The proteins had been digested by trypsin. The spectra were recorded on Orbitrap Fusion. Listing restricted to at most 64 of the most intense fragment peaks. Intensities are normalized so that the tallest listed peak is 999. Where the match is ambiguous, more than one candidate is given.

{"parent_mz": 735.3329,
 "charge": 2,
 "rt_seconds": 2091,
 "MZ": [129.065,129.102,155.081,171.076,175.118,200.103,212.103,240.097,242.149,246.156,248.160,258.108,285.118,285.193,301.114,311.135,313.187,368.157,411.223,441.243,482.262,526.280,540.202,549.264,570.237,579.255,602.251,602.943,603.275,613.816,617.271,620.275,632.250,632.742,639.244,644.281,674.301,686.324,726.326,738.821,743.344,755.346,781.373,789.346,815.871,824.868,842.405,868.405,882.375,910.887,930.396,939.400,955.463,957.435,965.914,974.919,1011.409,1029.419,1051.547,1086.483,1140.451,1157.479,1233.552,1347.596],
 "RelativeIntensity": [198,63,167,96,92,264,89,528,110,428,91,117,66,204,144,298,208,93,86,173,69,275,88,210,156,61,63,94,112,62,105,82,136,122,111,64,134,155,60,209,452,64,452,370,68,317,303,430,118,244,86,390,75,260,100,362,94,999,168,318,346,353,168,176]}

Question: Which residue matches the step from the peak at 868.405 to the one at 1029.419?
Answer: gap=161.014; residue=cysteine (C) with carboxymethylation; residue mass=161.015

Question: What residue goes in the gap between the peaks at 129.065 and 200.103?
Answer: Spacing 71.038 -> alanine (A), residue mass 71.037.

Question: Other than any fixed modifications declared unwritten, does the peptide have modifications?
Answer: Yes, modified as follows: carboxymethylation on C6.

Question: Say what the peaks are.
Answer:
y2 +TK: 248.160
y3 +Y: 411.223
y4 +A: 482.262
y7 +PSD: 781.373
y8 +S: 868.405
y9 +C(+58.01): 1029.419
y10 +Q: 1157.479
b2 +AG: 129.065
b3 +A: 200.103
b4 +L: 313.187
b5 +Q: 441.243
y1-H2O: 129.102
y9-H2O: 1011.409
y10-NH3: 1140.451
y10-H2O(2+): 570.237
a4: 285.193
precursor-H2O(2+): 726.326
internal GAL: 242.149

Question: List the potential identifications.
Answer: AGALQC(+58.01)SPSDAYTK - 99%
Another precursor seems to contribute: EQAGGDATENFEDVGHSTDAR (3+), giving y1 175.118, y2 246.156, b2 258.108, y5 549.264, y6 686.324, y7 743.344, y8 842.405, y9 957.435, y10 1086.483, y11 1233.552, y12 1347.596